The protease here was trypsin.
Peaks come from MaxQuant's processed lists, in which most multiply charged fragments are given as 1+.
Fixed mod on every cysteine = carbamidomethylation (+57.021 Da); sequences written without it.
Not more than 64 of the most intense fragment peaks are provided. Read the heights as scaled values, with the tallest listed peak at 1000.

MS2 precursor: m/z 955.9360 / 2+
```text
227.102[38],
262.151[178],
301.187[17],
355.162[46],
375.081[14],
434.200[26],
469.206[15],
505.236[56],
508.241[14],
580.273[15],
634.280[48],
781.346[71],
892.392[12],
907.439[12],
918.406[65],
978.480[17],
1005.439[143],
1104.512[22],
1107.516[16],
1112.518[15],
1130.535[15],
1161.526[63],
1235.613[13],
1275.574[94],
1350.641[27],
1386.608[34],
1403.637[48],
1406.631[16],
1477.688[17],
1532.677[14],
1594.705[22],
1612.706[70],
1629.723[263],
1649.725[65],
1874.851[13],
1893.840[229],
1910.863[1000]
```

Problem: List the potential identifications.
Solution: [Gln->pyro-Glu]-QGLPEQNGVSHFEAGDSR, very strong, 99%

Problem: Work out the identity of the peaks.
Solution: 262.151: y2, 434.200: y4, 505.236: y5, 634.280: y6, 781.346: y7, 918.406: y8, 1005.439: y9, 1104.512: y10, 1161.526: y11, 1275.574: y12, 1403.637: y13, 1532.677: y14, 1629.723: y15, 508.241: b5, 1130.535: b11, 1406.631: b13, 1477.688: b14, 1649.725: b16, 1386.608: y13-NH3, 1612.706: y15-NH3, 1112.518: b11-H2O, 1910.863: precursor, 227.102: internal-PE, 355.162: internal-PEQ, 469.206: internal-PEQN